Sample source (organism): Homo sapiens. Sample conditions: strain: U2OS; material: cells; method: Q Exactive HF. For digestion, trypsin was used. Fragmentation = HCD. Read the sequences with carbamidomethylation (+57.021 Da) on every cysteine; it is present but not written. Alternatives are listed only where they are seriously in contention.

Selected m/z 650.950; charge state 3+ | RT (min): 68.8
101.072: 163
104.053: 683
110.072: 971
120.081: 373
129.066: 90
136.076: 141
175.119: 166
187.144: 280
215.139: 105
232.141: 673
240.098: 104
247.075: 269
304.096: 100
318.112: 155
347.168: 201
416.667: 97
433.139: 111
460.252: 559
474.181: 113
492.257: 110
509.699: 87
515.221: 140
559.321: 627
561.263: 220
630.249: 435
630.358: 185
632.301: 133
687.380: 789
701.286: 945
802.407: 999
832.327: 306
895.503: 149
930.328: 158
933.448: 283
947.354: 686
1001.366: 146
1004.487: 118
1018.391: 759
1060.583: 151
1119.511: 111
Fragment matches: y1 (175.12) | y2 (232.14) | y3 (347.17) | y4 (460.25) | y5 (559.32) | y6 (630.36) | y7 (687.38) | y8 (802.41) | y9 (933.45) | y10 (1004.49) | y11 (1119.51) | b4 (515.22) | b5 (630.25) | b6 (701.29) | b7 (832.33) | b7²⁺ (416.67) | b8 (947.35) | b8²⁺ (474.18) | b9 (1018.39) | b9²⁺ (509.70) | b8-NH3 (930.33) | b9-NH3 (1001.37) | int. GA-CO (101.07) | int. GA (129.07) | int. MD (247.08) | int. MDG (304.10) | int. DAM (318.11) | int. DAMD (433.14) | immonium M (104.05)
Interpretation: [Carbamyl]-RDAEDAMDAMDGAVLDGR, secure, 99%
PTMs: carbamylation on the N-terminus
Share of listed intensity explained: 79%
Cleavages seen: 14 of 17
Protein: Serine/arginine-rich splicing factor 2 (SRSF2, Q01130)
Residues: 66-83
Taxon: Homo sapiens
Precursor neutral mass: 1949.828 Da